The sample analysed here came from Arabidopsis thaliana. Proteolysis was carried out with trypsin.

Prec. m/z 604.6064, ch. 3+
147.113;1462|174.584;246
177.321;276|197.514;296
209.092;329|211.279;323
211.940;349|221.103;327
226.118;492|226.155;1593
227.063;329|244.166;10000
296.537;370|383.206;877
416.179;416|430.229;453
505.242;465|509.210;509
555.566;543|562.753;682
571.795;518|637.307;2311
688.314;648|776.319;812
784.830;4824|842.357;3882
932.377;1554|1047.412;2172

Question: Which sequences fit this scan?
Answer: KDQQHKDEDEEGEPK - very strong

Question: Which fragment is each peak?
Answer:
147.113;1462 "y1"|174.584;246 "n/a"
177.321;276 "n/a"|197.514;296 "n/a"
209.092;329 "n/a"|211.279;323 "n/a"
211.940;349 "n/a"|221.103;327 "n/a"
226.118;492 "b2-H2O"|226.155;1593 "y2-H2O"
227.063;329 "n/a"|244.166;10000 "y2"
296.537;370 "n/a"|383.206;877 "b6^2"
416.179;416 "n/a"|430.229;453 "y4"
505.242;465 "b8^2"|509.210;509 "internal DQQH"
555.566;543 "n/a"|562.753;682 "b9^2"
571.795;518 "n/a"|637.307;2311 "b5"
688.314;648 "y6"|776.319;812 "b13-NH3^2"
784.830;4824 "b13^2"|842.357;3882 "y14^2"
932.377;1554 "y8"|1047.412;2172 "y9"

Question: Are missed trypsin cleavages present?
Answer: 2: after K1 and K6.

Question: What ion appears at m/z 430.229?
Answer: m/z: 430.229 | Ion: y4 | Description: the last 4 residues (GEPK), charge 1+

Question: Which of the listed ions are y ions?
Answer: y1, y2, y4, y6, y8, y9 and y14.

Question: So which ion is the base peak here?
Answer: For m/z 244.166, the assignment is y2: the last 2 residues (PK), charge 1+.